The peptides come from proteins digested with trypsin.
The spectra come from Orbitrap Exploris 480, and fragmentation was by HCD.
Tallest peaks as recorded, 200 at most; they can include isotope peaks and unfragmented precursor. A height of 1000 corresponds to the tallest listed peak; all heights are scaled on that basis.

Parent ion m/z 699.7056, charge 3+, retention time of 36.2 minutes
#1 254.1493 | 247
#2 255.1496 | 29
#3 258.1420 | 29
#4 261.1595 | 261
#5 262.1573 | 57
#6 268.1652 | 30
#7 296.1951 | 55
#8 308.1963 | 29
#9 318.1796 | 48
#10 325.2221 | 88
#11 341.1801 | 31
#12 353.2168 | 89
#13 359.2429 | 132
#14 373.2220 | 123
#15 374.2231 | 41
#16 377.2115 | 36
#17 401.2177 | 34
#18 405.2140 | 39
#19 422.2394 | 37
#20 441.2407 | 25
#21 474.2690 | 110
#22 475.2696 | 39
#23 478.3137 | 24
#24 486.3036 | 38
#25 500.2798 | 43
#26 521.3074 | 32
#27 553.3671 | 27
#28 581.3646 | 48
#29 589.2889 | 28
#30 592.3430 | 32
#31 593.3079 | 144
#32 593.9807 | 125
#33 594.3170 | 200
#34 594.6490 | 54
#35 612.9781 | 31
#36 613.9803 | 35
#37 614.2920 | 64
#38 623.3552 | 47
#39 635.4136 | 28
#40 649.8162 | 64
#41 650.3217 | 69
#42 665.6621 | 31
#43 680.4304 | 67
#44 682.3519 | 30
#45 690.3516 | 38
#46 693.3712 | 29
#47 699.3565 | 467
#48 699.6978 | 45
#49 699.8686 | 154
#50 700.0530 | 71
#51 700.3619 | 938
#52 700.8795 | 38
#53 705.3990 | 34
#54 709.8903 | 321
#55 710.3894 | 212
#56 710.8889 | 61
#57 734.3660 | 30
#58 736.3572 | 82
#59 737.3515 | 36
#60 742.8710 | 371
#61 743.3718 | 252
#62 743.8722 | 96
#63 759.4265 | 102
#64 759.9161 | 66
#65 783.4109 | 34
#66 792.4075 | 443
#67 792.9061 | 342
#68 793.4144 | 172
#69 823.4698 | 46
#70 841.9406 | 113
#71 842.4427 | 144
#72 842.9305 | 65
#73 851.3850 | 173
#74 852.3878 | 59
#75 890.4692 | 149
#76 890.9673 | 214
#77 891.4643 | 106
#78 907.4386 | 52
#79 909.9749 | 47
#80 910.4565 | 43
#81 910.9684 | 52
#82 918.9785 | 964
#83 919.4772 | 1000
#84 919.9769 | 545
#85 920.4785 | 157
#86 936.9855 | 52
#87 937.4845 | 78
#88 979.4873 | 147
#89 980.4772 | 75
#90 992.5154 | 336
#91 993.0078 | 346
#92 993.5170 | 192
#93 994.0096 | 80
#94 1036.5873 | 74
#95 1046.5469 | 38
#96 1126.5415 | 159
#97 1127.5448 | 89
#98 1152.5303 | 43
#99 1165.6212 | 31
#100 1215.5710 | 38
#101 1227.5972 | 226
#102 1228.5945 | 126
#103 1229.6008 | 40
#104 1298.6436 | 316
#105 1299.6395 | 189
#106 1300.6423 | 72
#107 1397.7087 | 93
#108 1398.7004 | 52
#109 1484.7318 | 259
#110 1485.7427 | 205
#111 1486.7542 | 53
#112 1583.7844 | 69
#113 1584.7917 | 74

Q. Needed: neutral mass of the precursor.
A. That works out to 2096.095 Da: (m/z − 1.00728) × 3.

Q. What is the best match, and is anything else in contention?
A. IFGPVVSVATFKDFDDAIR [99%]

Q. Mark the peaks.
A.
  254.1493 internal GPV
  258.1420 internal SVA
  261.1595 b2
  296.1951 internal PVV
  318.1796 b3
  353.2168 internal GPVV
  359.2429 y3
  401.2177 internal FGPV
  474.2690 y4
  475.2696 y4 isotope
  589.2889 y5
  593.9807 y16+++
  594.3170 y16+++ isotope
  594.6490 y16+++ 2nd isotope
  614.2920 y10++
  649.8162 y11++
  650.3217 y11++ isotope
  690.3516 y12-H2O++
  734.3660 y13-NH3++
  736.3572 y6
  742.8710 y13++
  743.3718 y13++ isotope
  743.8722 y13++ 2nd isotope
  783.4109 y14-H2O++
  792.4075 y14++
  792.9061 y14++ isotope
  793.4144 y14++ 2nd isotope
  841.9406 y15++
  842.4427 y15++ isotope
  851.3850 y7
  852.3878 y7 isotope
  890.4692 y16++
  890.9673 y16++ isotope
  891.4643 y16++ 2nd isotope
  909.9749 y17-H2O++
  910.4565 y17-NH3++
  918.9785 y17++
  919.4772 y17++ isotope
  919.9769 y17++ 2nd isotope
  920.4785 y17++ 3rd isotope
  979.4873 y8
  992.5154 y18++
  1126.5415 y9
  1127.5448 y9 isotope
  1227.5972 y10
  1228.5945 y10 isotope
  1229.6008 y10 2nd isotope
  1298.6436 y11
  1299.6395 y11 isotope
  1300.6423 y11 2nd isotope
  1397.7087 y12
  1398.7004 y12 isotope
  1484.7318 y13
  1485.7427 y13 isotope
  1486.7542 y13 2nd isotope
  1583.7844 y14
  1584.7917 y14 isotope